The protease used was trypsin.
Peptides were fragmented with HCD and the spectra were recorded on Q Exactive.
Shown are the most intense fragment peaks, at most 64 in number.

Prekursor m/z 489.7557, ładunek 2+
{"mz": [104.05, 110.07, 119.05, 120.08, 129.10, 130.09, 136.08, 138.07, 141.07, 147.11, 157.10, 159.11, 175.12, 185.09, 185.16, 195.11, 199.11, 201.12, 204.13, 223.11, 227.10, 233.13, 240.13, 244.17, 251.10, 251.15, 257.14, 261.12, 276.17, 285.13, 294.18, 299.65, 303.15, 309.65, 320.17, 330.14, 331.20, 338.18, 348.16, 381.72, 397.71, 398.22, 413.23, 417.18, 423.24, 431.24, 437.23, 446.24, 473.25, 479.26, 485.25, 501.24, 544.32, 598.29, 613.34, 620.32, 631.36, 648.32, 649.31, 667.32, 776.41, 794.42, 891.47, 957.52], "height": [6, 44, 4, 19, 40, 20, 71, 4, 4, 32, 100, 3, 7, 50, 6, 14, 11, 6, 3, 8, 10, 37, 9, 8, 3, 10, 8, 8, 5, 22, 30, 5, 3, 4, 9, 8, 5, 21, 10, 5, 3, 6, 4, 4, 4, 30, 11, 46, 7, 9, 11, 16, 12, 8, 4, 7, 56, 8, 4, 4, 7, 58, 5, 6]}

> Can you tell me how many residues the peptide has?
8 residues.

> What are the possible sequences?
SPYSIHFK, probability 99%

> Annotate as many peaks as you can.
110.07  imm(H)
120.08  imm(F)
129.10  y1-H2O+
130.09  y1-NH3+
136.08  imm(Y)
147.11  y1+
157.10  a2+
185.09  b2+
201.12  internal SI
223.11  internal YS-CO
233.13  internal PY-CO
251.10  internal YS
251.15  internal IH
257.14  internal HF-CO
261.12  internal PY
276.17  y2-H2O+
285.13  internal HF
294.18  y2+
320.17  internal SIH-H2O
330.14  b3-H2O+
338.18  internal SIH
348.16  b3+
397.71  y6++
398.22  internal IHF
413.23  y3-H2O+
417.18  b4-H2O+
431.24  y3+
437.23  y7-H2O++
446.24  y7++
485.25  internal SIHF
501.24  internal YSIH
544.32  y4+
598.29  internal PYSIH
613.34  y5-H2O+
631.36  y5+
667.32  b6-H2O+
776.41  y6-H2O+
794.42  y6+
891.47  y7+

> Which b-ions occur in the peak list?
b2 and b3.

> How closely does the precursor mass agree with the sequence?
The theoretical m/z is 489.7558, which gives an error of -0.2 ppm.

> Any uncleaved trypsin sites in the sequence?
No site was missed.